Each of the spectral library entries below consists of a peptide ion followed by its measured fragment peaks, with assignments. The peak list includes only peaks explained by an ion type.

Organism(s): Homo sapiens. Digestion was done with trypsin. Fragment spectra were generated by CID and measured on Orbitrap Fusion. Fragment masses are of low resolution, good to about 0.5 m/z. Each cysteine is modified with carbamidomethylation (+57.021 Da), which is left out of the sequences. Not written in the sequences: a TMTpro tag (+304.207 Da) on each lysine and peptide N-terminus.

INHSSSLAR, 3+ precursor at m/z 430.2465
  (335.35) 17 = b3++
  (378.86) 21 = b4++
  (424.45) 100 = prec-H2O+++
  (446.33) 3 = y4+
  (532.36) 11 = b2+
  (533.34) 18 = y5+
  (534.30) 4 = y5+ iso1
  (620.37) 12 = y6+
  (621.31) 4 = y6+ iso1
How sure: fairly high, 90%

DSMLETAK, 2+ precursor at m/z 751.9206
  (451.33) 32 = y1+
  (623.41) 14 = y3+
  (638.43) 18 = b3+
  (733.32) 25 = b4-H2O+
  (742.60) 100 = prec-H2O++
  (865.63) 14 = y5+
  (880.47) 14 = b5+
  (1052.46) 16 = b7+
  (1083.66) 27 = y7+
How sure: fairly high, 90%

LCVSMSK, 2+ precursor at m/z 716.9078
  (390.33) 34 = a1+
  (418.32) 86 = b1+
  (451.34) 57 = y1+
  (538.36) 39 = y2+
  (578.28) 32 = b2+
  (669.43) 48 = y3+
  (677.44) 52 = b3+
  (756.49) 76 = y4+
  (764.46) 36 = b4+
  (1015.54) 100 = y6+
  (1016.48) 54 = y6+ iso1
How sure: high, 99%

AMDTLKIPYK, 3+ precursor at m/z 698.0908
  (376.20) 5 = b1+
  (451.23) 15 = y1+
  (507.30) 4 = b2+
  (614.25) 4 = y2+
  (622.28) 18 = b3+
  (623.31) 7 = b3+ iso1
  (629.11) 14 = y5++
  (635.02) 78 = b6++
  (685.50) 4 = y6++
  (691.54) 100 = b7++
  (711.43) 60 = y3+
  (712.56) 24 = y3+ iso1
  (736.01) 42 = y7++
  (793.97) 4 = y8++
  (824.62) 12 = y4+
  (859.29) 16 = y9++
  (1381.88) 7 = b7+
How sure: high, 99%